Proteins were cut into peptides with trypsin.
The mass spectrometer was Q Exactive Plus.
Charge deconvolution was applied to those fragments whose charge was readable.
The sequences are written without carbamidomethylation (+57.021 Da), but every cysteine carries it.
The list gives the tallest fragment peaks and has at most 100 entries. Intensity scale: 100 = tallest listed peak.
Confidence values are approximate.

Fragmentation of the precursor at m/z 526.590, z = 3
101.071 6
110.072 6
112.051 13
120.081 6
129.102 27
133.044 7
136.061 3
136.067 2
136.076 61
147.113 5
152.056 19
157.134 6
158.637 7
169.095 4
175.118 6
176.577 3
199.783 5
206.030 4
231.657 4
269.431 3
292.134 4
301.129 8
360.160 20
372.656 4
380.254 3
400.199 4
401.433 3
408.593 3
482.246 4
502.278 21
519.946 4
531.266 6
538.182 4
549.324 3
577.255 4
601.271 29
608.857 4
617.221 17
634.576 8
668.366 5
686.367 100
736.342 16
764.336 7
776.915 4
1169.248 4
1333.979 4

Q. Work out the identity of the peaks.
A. y6+ (686.367), imm. Y (136.076), b5+ (601.271), y4+ (502.278), a6+ (736.342), b2+ (301.129), b6+ (764.336), y1+ (175.118), imm. Q (101.071), imm. H (110.072), b5-H2O++ (292.134), b3+ (400.199)

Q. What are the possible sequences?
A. YHVSNYQPSPMVR, probability 99%